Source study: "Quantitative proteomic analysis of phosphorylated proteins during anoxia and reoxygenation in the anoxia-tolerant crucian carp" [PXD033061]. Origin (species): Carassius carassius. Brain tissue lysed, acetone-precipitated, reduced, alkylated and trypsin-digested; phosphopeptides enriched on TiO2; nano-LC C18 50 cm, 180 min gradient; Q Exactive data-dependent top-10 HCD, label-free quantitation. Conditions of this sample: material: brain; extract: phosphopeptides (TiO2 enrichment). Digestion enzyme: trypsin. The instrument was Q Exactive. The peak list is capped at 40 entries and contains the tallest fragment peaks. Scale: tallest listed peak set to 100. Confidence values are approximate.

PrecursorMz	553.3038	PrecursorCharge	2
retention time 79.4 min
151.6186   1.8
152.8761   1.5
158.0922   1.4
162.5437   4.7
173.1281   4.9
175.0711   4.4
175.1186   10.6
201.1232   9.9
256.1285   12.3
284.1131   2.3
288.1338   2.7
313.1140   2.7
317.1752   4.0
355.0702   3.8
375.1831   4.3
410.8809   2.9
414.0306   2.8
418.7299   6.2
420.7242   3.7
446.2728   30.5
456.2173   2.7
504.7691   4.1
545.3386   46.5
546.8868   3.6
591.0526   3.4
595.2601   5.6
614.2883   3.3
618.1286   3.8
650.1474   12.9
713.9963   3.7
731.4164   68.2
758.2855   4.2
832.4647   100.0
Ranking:
- SSVTWVSLAR: 99%
Mods: none; Theoretical neutral mass: 1104.5928 Da; Precursor error: +0.3 ppm; Explained intensity: 78%; Bonds covered: 6 of 9; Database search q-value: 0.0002; Neutral mass: 1104.593 Da
Annotation: 832.4647 is y7; 731.4164 is y6; 545.3386 is y5; 446.2728 is y4; 256.1285 is b3-18; 175.1186 is y1; 201.1232 is VT internal; 173.1281 is VT-28 internal; 175.0711 is b2; 375.1831 is b4; 288.1338 is TW internal; 158.0922 is y1-17